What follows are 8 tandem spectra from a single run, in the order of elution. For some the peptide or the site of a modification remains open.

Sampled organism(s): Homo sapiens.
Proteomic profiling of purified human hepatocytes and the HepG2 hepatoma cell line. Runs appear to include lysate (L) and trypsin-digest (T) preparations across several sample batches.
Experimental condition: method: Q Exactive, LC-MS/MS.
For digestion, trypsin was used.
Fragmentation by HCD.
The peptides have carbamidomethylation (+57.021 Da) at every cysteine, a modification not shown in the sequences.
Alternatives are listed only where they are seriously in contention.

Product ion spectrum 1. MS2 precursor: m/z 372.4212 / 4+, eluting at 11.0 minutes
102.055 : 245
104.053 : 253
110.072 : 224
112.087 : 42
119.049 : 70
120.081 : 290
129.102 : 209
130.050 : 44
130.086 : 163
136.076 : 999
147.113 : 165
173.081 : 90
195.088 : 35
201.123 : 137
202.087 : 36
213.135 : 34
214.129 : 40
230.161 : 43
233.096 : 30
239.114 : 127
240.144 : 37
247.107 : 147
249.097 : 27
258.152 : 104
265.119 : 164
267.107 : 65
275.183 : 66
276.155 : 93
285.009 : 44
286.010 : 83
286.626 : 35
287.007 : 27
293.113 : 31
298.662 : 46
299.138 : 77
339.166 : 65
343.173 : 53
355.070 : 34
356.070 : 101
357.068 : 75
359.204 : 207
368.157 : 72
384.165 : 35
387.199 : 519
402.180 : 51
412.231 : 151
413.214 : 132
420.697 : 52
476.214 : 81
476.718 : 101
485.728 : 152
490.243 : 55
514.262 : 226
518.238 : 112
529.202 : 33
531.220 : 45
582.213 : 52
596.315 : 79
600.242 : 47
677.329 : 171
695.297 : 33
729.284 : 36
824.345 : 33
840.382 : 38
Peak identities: {"y1": 147.113, "y2": 276.155, "y3": 413.214, "y4": 514.262, "y5": 677.329, "y5^2": 339.166, "y6": 840.382, "y6^2": 420.697, "b3": 387.199, "b4": 518.238, "y1-18": 129.102, "y1-17": 130.086, "y7-18^2": 476.214, "b2-18": 240.144, "a2": 230.161, "a3": 359.204, "a4": 490.243, "int TH": 239.114, "int YT-18": 247.107, "int HE-18": 249.097, "int YT": 265.119, "int HE": 267.107, "int EY": 293.113, "int THE": 368.157, "int YTH-18": 384.165, "int YTH": 402.180, "int YTHE": 531.220, "E immonium": 102.055, "M immonium": 104.053, "H immonium": 110.072, "R-17 immonium": 112.087, "Y immonium": 136.076}
Likeliest peptide: RTEMEYYTHEK
Confidence in the match: 0.99
Other possibilities: none in contention
Precursor mass error: -0.1 ppm
Matched intensity: 68%
Species: Homo sapiens

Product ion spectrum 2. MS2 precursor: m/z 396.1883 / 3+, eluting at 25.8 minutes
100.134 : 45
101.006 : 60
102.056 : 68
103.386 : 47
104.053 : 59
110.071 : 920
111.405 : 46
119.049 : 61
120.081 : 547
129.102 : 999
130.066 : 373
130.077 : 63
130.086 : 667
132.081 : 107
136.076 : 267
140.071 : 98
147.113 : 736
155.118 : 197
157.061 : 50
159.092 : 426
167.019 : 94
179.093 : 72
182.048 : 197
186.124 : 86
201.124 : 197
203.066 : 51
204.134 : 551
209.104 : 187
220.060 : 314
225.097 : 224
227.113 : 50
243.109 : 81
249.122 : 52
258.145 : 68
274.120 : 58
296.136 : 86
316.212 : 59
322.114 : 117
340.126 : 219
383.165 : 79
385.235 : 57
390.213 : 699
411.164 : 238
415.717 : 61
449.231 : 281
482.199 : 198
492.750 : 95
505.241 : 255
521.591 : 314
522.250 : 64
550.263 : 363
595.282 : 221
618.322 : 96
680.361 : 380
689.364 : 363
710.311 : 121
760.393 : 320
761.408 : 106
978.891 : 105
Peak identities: {"y1": 147.113, "y2": 204.134, "y3": 390.213, "y4": 505.241, "y5": 618.322, "y6": 689.364, "y7": 760.393, "y8^2": 449.231, "y9^2": 492.750, "y10^2": 550.263, "b2": 203.066, "y1-18": 129.102, "y1-17": 130.086, "y2-18": 186.124, "int HA": 209.104, "int SH": 225.097, "int SHA": 296.136, "int N(deam)SH-18": 322.114, "int N(deam)SH": 340.126, "int N(deam)SHA": 411.164, "H immonium": 110.071, "W immonium": 159.092}
Likeliest peptide: SN(deam)SHAAIDWGK
Confidence in the match: 0.99
Other possibilities: none in contention
Precursor mass error: +1.4 ppm
Matched intensity: 61%
Species: Homo sapiens

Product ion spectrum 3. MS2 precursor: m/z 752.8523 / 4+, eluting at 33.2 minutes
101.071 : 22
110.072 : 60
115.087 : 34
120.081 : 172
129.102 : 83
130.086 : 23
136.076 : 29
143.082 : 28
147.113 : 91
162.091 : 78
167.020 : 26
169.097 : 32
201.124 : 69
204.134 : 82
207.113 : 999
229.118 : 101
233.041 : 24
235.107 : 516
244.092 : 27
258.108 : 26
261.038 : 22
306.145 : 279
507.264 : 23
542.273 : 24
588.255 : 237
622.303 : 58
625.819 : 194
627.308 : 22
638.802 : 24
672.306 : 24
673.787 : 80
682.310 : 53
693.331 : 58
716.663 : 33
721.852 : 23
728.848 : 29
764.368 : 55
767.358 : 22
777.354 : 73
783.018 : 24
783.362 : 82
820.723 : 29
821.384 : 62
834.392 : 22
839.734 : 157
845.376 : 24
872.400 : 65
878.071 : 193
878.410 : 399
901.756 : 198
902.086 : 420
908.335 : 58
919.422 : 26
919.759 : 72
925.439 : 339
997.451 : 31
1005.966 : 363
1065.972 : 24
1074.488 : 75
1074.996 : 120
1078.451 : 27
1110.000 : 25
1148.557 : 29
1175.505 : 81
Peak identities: {"y1": 147.113, "y2": 204.134, "y8": 821.384, "y12^2": 625.819, "y20^2": 1005.966, "y21^2": 1074.488, "y21^3": 716.663, "y22^2": 1110.000, "y23^3": 783.018, "y24^3": 820.723, "y25^3": 839.734, "y26^3": 878.071, "y27^3": 901.756, "y28^3": 925.439, "b2": 235.107, "b3": 306.145, "b27^3": 902.086, "y1-18": 129.102, "y1-17": 130.086, "y20-17^2": 997.451, "y21-17^2": 1065.972, "a2": 207.113, "int AA-28": 115.087, "int AA": 143.082, "int AN(deam)G": 244.092, "int AAN(deam)": 258.108, "Q immonium": 101.071, "H immonium": 110.072, "F immonium": 120.081, "y26^3 iso1": 878.410, "y21^2 iso1": 1074.996}
Likeliest peptide: SFAAN(deam)GIQAHPESSTGSDARTTAESQTTGK
Confidence in the match: 0.80
Other possibilities: SFAANGIQ(deam)AHPESSTGSDARTTAESQTTGK [0.10]
Localization is not certain.
Species: Homo sapiens

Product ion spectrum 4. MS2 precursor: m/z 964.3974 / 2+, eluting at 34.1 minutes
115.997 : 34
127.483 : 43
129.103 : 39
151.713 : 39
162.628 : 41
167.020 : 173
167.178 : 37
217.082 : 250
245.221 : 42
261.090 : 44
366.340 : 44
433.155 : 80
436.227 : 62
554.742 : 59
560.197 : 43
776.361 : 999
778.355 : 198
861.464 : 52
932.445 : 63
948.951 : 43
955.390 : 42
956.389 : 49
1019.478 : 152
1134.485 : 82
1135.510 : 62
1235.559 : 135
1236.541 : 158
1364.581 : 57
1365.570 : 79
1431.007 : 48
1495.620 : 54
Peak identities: {"y4": 436.227, "y7": 776.361, "y9": 932.445, "y10": 1019.478, "y12": 1235.559, "y13": 1364.581, "y14": 1495.620, "b2": 217.082, "b4": 433.155, "y1-18": 129.103, "parent-18^2": 955.390, "int EM": 261.090}
Likeliest peptide: SESEMETDSGVPQN(deam)TGMK
Confidence in the match: 0.65
Other possibilities: SESEMETDSGVPQ(deam)NTGMK [0.25]
Localization is not certain.
Species: Homo sapiens

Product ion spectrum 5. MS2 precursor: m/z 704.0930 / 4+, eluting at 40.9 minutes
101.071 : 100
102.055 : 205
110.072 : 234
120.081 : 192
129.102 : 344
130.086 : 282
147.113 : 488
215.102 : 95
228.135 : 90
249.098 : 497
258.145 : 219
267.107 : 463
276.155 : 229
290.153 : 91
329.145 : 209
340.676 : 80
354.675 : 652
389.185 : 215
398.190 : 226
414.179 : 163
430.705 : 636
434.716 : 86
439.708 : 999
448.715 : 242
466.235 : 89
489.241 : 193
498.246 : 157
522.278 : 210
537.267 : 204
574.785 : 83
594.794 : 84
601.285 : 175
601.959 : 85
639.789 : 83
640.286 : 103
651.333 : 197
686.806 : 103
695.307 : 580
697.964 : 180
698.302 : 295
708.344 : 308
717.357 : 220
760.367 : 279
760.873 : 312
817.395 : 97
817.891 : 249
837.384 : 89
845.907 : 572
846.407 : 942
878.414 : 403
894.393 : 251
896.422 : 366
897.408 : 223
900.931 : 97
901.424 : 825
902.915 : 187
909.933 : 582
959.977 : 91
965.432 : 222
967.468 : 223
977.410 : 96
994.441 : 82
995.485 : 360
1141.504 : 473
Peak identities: {"y1": 147.113, "y2": 276.155, "y10^2": 594.794, "y11^2": 651.333, "y13^2": 760.367, "y14^2": 817.395, "y15^2": 845.907, "y16^2": 909.933, "b4": 522.278, "b5^2": 290.153, "b6": 708.344, "b6^2": 354.675, "b7^2": 398.190, "b8": 896.422, "b8^2": 448.715, "b9": 995.485, "b9^2": 498.246, "y1-18": 129.102, "y1-17": 130.086, "y2-18": 258.145, "y15-17^2": 837.384, "y16-18^2": 900.931, "y16-17^2": 901.424, "b7-18^2": 389.185, "b8-18": 878.414, "b8-18^2": 439.708, "b9-18^2": 489.241, "int VQ": 228.135, "Q immonium": 101.071, "E immonium": 102.055, "H immonium": 110.072, "y13^2 iso1": 760.873, "y15^2 iso1": 846.407}
Likeliest peptide: RLHDGESTVQGNSMLEDRPTSNLEK
Confidence in the match: 0.99
Other possibilities: none in contention
Precursor mass error: +0.7 ppm
Matched intensity: 61%
Species: Homo sapiens

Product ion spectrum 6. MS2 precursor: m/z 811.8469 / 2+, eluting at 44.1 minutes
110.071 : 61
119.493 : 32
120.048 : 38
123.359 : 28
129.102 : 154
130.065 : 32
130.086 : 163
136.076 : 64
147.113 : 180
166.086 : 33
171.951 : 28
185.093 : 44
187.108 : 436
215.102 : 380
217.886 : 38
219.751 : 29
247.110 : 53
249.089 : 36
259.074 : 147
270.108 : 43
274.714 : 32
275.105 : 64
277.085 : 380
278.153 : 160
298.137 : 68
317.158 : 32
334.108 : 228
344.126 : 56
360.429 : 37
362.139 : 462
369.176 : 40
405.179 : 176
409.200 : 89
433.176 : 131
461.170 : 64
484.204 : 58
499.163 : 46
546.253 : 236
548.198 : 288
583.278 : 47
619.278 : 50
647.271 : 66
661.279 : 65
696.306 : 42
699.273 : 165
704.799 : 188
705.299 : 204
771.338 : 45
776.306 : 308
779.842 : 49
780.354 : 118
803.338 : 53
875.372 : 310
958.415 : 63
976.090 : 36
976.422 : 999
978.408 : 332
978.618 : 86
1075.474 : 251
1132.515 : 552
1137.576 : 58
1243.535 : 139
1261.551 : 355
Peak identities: {"y1": 147.113, "y2": 278.153, "y4": 546.253, "y5": 661.279, "y6": 776.306, "y7": 875.372, "y8": 976.422, "y10": 1132.515, "y11": 1261.551, "y12^2": 704.799, "b2": 215.102, "b3": 362.139, "b5": 548.198, "b6": 647.271, "y1-18": 129.102, "y1-17": 130.086, "y8-18": 958.415, "y11-18": 1243.535, "b3-64": 298.137, "b3-18": 344.126, "b5-64": 484.204, "a2": 187.108, "a6": 619.278, "parent-64^2": 779.842, "parent-17^2": 803.338, "int VM(ox)": 247.110, "int M(ox)E-28": 249.089, "int M(ox)E-18": 259.074, "int M(ox)E": 277.085, "int M(ox)EG": 334.108, "int VM(ox)EG": 433.176, "int DDHM": 499.163, "H immonium": 110.071, "y12^2 iso1": 705.299}
Likeliest peptide: DVM(ox)EGVTVDDHMMK
Confidence in the match: 0.99
Other possibilities: none in contention
Precursor mass error: +0.4 ppm
Matched intensity: 77%
Species: Homo sapiens

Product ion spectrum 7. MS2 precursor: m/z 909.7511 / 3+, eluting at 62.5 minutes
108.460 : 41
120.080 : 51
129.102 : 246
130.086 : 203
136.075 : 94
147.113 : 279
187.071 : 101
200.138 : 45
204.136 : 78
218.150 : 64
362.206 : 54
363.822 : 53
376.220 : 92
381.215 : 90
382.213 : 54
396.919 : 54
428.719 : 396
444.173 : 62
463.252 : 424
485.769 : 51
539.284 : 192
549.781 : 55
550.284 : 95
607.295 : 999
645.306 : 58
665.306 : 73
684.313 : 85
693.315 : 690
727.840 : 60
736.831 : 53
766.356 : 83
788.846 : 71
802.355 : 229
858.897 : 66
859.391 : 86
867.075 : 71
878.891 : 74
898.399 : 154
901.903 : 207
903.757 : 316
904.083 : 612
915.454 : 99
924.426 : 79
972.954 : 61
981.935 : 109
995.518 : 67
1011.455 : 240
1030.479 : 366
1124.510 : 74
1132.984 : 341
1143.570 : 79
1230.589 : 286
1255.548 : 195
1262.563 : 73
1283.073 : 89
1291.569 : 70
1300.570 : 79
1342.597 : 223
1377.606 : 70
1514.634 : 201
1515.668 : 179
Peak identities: {"y1": 147.113, "y2": 218.150, "y4": 362.206, "y5": 463.252, "y7": 665.306, "y8": 766.356, "y10": 924.426, "y11": 1011.455, "y14": 1342.597, "y16": 1514.634, "b7^2": 428.719, "b9^2": 549.781, "b10^2": 607.295, "b12^2": 693.315, "b13^2": 736.831, "b14^2": 802.355, "b15^2": 858.897, "b21^2": 1132.984, "b24^2": 1255.548, "y1-18": 129.102, "y1-17": 130.086, "y2-18": 200.138, "b12-18^2": 684.313, "b13-18^2": 727.840, "parent-18^3": 903.757, "parent-17^3": 904.083}
Likeliest peptide: ELARRDDIEDGDSMISSATSDTGSAK
Confidence in the match: 0.99
Other possibilities: none in contention
Precursor mass error: +0.5 ppm
Matched intensity: 64%
Species: Homo sapiens

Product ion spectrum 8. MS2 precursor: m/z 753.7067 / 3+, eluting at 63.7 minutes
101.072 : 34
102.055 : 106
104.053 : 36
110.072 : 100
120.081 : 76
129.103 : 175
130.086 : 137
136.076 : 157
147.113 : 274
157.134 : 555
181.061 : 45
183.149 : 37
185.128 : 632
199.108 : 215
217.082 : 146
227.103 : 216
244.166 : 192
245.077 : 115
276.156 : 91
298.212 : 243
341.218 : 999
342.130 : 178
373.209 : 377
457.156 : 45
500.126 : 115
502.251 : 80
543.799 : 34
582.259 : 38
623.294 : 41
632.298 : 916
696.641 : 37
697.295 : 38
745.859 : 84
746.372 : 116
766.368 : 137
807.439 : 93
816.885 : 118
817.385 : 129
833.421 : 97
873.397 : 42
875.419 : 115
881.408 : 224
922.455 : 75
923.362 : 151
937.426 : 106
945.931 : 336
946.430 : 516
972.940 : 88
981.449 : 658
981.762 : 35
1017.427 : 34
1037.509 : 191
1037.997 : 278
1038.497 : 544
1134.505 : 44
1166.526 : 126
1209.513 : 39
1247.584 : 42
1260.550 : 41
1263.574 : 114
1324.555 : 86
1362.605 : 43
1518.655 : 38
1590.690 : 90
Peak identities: {"y1": 147.113, "y2": 276.156, "y3": 373.209, "y4": 502.251, "y8": 1017.427, "y13^2": 766.368, "y14^2": 816.885, "y15^2": 881.408, "y16^2": 945.931, "y17^2": 981.449, "y18^2": 1037.997, "b2": 185.128, "b3": 298.212, "y1-18": 129.103, "y1-17": 130.086, "y16-17^2": 937.426, "y17-17^2": 972.940, "a2": 157.134, "Q immonium": 101.072, "E immonium": 102.055, "y14^2 iso1": 817.385, "y16^2 iso1": 946.430, "y18^2 iso1": 1038.497}
Likeliest peptide: ALIAEETSSRLAEQEEEPEK
Confidence in the match: 0.99
Other possibilities: none in contention
Precursor mass error: +3.0 ppm
Matched intensity: 52%
Species: Homo sapiens